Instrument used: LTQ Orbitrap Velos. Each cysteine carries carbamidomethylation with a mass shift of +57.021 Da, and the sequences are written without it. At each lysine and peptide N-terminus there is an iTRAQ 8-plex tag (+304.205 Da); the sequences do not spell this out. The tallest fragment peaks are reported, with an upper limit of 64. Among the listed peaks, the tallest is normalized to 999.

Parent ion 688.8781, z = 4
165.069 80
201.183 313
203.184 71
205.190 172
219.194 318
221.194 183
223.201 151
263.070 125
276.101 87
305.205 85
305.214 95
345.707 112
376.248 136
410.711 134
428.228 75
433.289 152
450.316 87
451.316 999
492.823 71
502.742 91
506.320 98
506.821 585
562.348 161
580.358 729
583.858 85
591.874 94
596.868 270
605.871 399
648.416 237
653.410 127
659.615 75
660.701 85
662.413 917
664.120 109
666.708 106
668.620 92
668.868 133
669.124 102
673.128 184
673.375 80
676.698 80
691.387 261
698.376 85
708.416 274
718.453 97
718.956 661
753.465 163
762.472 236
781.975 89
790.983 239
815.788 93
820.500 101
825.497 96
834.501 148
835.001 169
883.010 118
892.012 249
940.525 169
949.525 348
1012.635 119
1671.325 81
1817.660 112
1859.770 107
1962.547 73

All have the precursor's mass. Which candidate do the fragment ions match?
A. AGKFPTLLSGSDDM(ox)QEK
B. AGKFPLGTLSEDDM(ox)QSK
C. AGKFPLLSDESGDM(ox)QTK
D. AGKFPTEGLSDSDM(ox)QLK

A
The b and y ion matches total 16 for A, 6 for B, 5 for C and 6 for D.

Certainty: 99%
Peaks accounted for: 451.316 y1; 580.358 y2; 708.416 y3; 428.228 y4++; 376.248 b1; 433.289 b3++; 1012.635 b4; 506.821 b4++; 605.871 b6++; 662.413 b7++; 718.956 b8++; 762.472 b9++; 790.983 b10++; 834.501 b11++; 892.012 b12++; 949.525 b13++; 562.348 y2-H2O; 691.387 y3-NH3; 345.707 y3-H2O++; 596.868 b6-H2O++; 653.410 b7-H2O++; 753.465 b9-H2O++; 781.975 b10-H2O++; 825.497 b11-H2O++; 883.010 b12-H2O++; 940.525 b13-H2O++; 263.070 internal DM(ox); 276.101 internal M(ox)Q; 305.214 whole tag; 835.001 b11++ iso1